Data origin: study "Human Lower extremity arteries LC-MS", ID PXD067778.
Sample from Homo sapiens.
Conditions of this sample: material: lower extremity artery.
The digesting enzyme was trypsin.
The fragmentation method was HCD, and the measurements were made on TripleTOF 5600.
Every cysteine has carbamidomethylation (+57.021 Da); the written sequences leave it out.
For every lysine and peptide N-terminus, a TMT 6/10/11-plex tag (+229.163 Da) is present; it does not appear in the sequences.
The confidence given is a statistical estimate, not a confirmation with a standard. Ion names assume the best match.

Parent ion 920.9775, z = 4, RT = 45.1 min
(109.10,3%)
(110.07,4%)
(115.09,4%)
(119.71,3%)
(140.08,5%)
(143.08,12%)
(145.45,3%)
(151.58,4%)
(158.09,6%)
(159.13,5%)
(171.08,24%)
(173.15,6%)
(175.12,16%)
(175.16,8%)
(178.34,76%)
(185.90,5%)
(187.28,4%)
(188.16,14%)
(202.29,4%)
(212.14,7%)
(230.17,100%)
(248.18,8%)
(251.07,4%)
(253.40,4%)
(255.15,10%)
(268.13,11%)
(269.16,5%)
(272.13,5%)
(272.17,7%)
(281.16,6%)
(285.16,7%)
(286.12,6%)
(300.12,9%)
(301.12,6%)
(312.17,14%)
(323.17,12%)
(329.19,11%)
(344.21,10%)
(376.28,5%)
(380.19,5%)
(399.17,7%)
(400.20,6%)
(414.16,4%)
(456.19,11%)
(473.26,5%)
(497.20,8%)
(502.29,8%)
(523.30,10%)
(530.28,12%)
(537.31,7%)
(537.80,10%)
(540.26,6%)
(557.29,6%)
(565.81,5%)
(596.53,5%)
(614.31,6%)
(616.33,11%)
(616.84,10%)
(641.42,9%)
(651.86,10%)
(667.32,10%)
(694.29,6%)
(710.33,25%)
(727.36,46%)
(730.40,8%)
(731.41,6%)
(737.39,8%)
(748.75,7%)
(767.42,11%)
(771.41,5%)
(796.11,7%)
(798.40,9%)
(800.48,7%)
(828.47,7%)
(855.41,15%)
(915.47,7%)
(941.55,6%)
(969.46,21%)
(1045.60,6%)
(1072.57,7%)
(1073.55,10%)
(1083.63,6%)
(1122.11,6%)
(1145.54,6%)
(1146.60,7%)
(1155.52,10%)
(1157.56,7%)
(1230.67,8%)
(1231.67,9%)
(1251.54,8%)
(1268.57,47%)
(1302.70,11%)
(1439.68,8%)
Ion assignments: [(175.12, "y1"), (272.17, "y2"), (329.19, "y3"), (557.29, "y5"), (614.31, "y6"), (727.36, "y7"), (798.40, "y8"), (855.41, "y9"), (969.46, "y10"), (1155.52, "y12"), (1268.57, "y13"), (344.21, "b1"), (530.28, "b3"), (1231.67, "b8"), (616.33, "b8 2+"), (1302.70, "b9"), (651.86, "b9 2+"), (1122.11, "b16 2+"), (767.42, "b17 3+"), (158.09, "y1-NH3"), (255.15, "y2-NH3"), (312.17, "y3-NH3"), (540.26, "y5-NH3"), (710.33, "y7-NH3"), (1251.54, "y13-NH3"), (502.29, "a3"), (268.13, "int P[Oxidation]GP"), (285.16, "int NGL"), (286.12, "int GPM"), (300.12, "int P[Oxidation]GE"), (301.12, "int GEN"), (399.17, "int P[Oxidation]GPM"), (414.16, "int P[Oxidation]GEN"), (456.19, "int P[Oxidation]GPMG"), (641.42, "int P[Oxidation]GLK"), (230.17, "cleaved tag")]
Candidate peptides:
- NGEKGETGAP[Oxidation]GLKGENGLP[Oxidation]GENGAP[Oxidation]GPMGPR, probability 0.65
Measured neutral mass: 3679.881 Da